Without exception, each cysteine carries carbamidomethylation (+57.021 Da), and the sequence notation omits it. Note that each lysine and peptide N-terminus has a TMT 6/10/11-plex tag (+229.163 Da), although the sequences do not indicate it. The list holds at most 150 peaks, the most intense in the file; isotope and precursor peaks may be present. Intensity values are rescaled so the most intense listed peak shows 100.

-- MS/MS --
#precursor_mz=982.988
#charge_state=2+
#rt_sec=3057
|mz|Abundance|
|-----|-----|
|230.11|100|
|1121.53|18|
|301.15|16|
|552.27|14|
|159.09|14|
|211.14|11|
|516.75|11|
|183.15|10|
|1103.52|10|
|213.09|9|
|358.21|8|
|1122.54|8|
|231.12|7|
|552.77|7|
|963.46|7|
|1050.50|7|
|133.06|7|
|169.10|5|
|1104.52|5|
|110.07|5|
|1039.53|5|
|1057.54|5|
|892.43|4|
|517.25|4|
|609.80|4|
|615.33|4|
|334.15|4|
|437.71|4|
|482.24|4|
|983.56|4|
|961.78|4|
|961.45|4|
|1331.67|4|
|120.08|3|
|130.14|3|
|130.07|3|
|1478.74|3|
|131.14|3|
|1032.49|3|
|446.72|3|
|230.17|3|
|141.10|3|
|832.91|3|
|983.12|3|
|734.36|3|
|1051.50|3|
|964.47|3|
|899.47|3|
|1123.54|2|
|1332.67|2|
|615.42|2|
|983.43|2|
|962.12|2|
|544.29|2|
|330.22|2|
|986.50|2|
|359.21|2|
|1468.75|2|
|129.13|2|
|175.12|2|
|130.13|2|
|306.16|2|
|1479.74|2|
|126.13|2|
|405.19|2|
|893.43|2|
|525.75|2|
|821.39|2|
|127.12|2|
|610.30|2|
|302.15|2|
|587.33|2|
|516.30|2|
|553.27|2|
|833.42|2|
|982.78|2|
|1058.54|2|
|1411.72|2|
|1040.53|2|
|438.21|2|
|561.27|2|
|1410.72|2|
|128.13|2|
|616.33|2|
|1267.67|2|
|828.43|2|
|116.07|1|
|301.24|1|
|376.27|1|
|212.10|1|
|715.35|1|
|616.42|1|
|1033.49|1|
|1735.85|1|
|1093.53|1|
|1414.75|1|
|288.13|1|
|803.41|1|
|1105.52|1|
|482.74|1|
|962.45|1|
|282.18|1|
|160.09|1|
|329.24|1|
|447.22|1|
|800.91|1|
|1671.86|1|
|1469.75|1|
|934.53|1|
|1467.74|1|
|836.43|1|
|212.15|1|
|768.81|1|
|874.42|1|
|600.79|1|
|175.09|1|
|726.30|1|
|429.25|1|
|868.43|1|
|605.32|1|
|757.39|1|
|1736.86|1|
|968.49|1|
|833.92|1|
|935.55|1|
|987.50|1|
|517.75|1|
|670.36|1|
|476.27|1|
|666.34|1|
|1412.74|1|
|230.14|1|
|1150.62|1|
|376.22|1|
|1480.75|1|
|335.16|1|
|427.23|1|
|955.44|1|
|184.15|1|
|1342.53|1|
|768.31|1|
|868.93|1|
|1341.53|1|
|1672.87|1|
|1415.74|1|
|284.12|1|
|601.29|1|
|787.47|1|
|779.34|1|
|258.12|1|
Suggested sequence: VM[Oxidation]EESAASAPIFWAPN - 99%
Modified residues: oxidation on M2
Backbone bonds with an ion: 14 of 15
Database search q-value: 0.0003
Organism: Oceanidesulfovibrio marinus
Cleavage: one end was not made by the enzyme
Stretches of unproven order: P10-I11
Peak annotations: y1 133.06 | y2 230.11 | y3 301.15 | b1 329.24 | b2 476.27 | b3 605.32 | b4 734.36 | b5 821.39 | b6 892.43 | b7 963.46 | b8 1050.50 | b9 1121.53 | b11 1331.67 | b12 1478.74 | b14 1735.85 | y2-H2O 212.10 | y2-NH3 213.09 | y3-NH3 284.12 | b4-CH4SO 670.36 | b5-CH4SO 757.39 | b6-CH4SO 828.43 | b6-H2O 874.42 | b7-CH4SO 899.47 | b8-CH4SO 986.50 | b8-H2O 1032.49 | b9-CH4SO 1057.54 | b9-H2O 1103.52 | b11-CH4SO 1267.67 | b12-CH4SO 1414.75 | b14-CH4SO 1671.86 | a1 301.24 | a9 1093.53 | int(AP-CO) 141.10 | int(AP) 169.10 | int(PI-CO) 183.15 | int(PI) 211.14 | int(WA) 258.12 | int(API) 282.18 | int(FW-CO) 306.16 | int(FW) 334.15 | int(PIF) 358.21 | int(FWA) 405.19 | int(APIF) 429.25 | int(PIFW) 544.29 | int(PIFWA) 615.33 | imm F 120.08 | imm W 159.09 | whole tag 230.17 | reporter 126.13 | reporter 127.12 | reporter 128.13 | reporter 129.13 | reporter 130.13 | reporter 130.14 | reporter 131.14 | imm W 13C 160.09 | int(PI-CO) 13C 184.15 | int(PI) 13C 212.15 | y2 13C 231.12 | y3 13C 302.15 | int(FW) 13C 335.16 | int(PIF) 13C 359.21 | int(PIFWA) 13C 616.33 | b6 13C 893.43 | b7 13C 964.47 | b8-CH4SO 13C 987.50 | b8-H2O 13C 1033.49 | b8 13C 1051.50 | b9-CH4SO 13C 1058.54 | b9-H2O 13C 1104.52 | b9-H2O 13C2 1105.52 | b9 13C 1122.54 | b9 13C2 1123.54 | b11 13C 1332.67 | b12-CH4SO 13C 1415.74 | b12 13C 1479.74 | b12 13C2 1480.75 | b14-CH4SO 13C 1672.87 | b14 13C 1736.86

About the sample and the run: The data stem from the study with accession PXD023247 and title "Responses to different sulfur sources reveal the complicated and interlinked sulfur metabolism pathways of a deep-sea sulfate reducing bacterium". Origin (species): Oceanidesulfovibrio marinus. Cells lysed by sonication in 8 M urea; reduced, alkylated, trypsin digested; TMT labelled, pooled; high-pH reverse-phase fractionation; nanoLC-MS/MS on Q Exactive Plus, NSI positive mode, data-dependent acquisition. Sample conditions: run type: fraction series; strain: CS1; material: cells. Proteins were cut into peptides with trypsin. MS2 spectra: HCD, acquired on Q Exactive Plus.